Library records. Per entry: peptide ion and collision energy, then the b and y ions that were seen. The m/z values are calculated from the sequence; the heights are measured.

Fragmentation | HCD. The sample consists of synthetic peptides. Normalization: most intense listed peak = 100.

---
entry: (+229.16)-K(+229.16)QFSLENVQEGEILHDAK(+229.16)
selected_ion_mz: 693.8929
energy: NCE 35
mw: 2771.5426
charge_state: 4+
mzs: [294.218, 350.203, 358.247, 376.276, 406.745, 431.781, 447.313, 475.297, 531.839, 556.319, 562.340, 587.428, 596.361, 653.382, 684.870, 699.399, 702.916, 766.945, 812.483, 831.467, 859.978, 862.555, 924.499, 949.587, 981.041, 1037.583, 1111.631, 1191.714, 1240.673, 1305.757, 1404.825]
intensities: [4, 51, 5, 47, 7, 5, 65, 16, 15, 4, 73, 4, 36, 100, 4, 58, 53, 35, 27, 18, 24, 4, 60, 4, 13, 4, 5, 5, 4, 11, 5]
label: ["b(1)(2+)", "y(4)(2+)", "b(2)(2+)", "y(1)", "y(5)(2+)", "b(3)(2+)", "y(2)", "b(4)(2+)", "b(5)(2+)", "y(8)(2+)", "y(3)", "b(1)", "b(6)(2+)", "b(7)(2+)", "y(10)(2+)", "y(4)", "b(8)(2+)", "b(9)(2+)", "y(5)", "b(10)(2+)", "b(11)(2+)", "b(3)", "b(12)(2+)", "b(4)", "b(13)(2+)", "b(14)(2+)", "y(8)", "b(6)", "y(9)", "b(7)", "b(8)"]

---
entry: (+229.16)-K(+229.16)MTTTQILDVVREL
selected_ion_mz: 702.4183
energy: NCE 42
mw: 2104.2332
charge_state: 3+
mzs: [294.218, 359.738, 410.262, 417.246, 460.786, 511.309, 516.314, 575.339, 587.428, 615.382, 631.881, 688.423, 730.409, 745.936, 819.516, 843.493, 920.564, 956.578, 1084.636, 1149.670, 1185.684]
intensities: [23, 18, 38, 10, 21, 36, 17, 100, 20, 90, 31, 9, 39, 59, 5, 48, 5, 17, 9, 8, 10]
label: ["b(1)(2+)", "b(2)(2+)", "b(3)(2+)", "y(3)", "b(4)(2+)", "b(5)(2+)", "y(4)", "b(6)(2+)", "b(1)", "y(5)", "b(7)(2+)", "b(8)(2+)", "y(6)", "b(9)(2+)", "b(3)", "y(7)", "b(4)", "y(8)", "y(9)", "b(6)", "y(10)"]

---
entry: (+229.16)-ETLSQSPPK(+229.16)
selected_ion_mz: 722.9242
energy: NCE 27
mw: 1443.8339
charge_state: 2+
mzs: [359.213, 376.276, 460.260, 473.328, 570.381, 573.345, 657.413, 660.377, 785.472, 788.435, 872.504, 875.467, 1086.636]
intensities: [21, 14, 14, 14, 100, 29, 43, 14, 14, 36, 29, 79, 7]
label: ["b(1)", "y(1)", "b(2)", "y(2)", "y(3)", "b(3)", "y(4)", "b(4)", "y(5)", "b(5)", "y(6)", "b(6)", "y(8)"]

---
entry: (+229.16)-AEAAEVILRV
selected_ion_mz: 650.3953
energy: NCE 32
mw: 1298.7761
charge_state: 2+
mzs: [118.086, 274.187, 301.207, 387.271, 430.250, 500.355, 501.287, 572.324, 591.856, 599.424, 701.367, 728.466, 799.504, 800.435, 870.541, 913.519, 999.583, 1026.603]
intensities: [1, 9, 35, 7, 42, 12, 14, 13, 100, 44, 73, 6, 10, 58, 24, 31, 17, 9]
label: ["y(1)", "y(2)", "b(1)", "y(3)", "b(2)", "y(4)", "b(3)", "b(4)", "b(9)(2+)", "y(5)", "b(5)", "y(6)", "y(7)", "b(6)", "y(8)", "b(7)", "y(9)", "b(8)"]

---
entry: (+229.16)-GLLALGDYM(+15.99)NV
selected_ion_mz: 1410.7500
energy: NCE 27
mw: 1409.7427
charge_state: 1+
mzs: [287.192, 379.165, 400.276, 513.360, 542.228, 584.397, 697.481, 754.502, 827.360, 869.529, 898.398, 1011.482, 1032.593, 1124.566, 1179.628, 1293.671]
intensities: [4, 3, 12, 31, 2, 56, 70, 20, 9, 100, 8, 3, 38, 2, 19, 16]
label: ["b(1)", "y(3)", "b(2)", "b(3)", "y(4)", "b(4)", "b(5)", "b(6)", "y(7)", "b(7)", "y(8)", "y(9)", "b(8)", "y(10)", "b(9)", "b(10)"]

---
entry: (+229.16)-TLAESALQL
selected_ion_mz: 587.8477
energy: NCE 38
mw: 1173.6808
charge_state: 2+
mzs: [132.102, 260.160, 331.218, 373.245, 444.302, 515.339, 644.382, 731.414, 802.451, 915.535, 1043.593]
intensities: [7, 10, 8, 1, 16, 26, 34, 68, 100, 20, 1]
label: ["y(1)", "y(2)", "b(1)", "y(3)", "b(2)", "b(3)", "b(4)", "b(5)", "b(6)", "b(7)", "b(8)"]

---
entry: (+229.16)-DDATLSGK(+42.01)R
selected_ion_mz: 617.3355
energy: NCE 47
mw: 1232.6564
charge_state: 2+
mzs: [175.119, 345.197, 402.246, 460.224, 489.278, 531.261, 602.362, 632.309, 703.410, 745.393, 774.447, 832.425, 889.474]
intensities: [100, 38, 10, 87, 11, 38, 6, 44, 6, 11, 22, 4, 11]
label: ["y(1)", "b(1)", "y(3)", "b(2)", "y(4)", "b(3)", "y(5)", "b(4)", "y(6)", "b(5)", "y(7)", "b(6)", "y(8)"]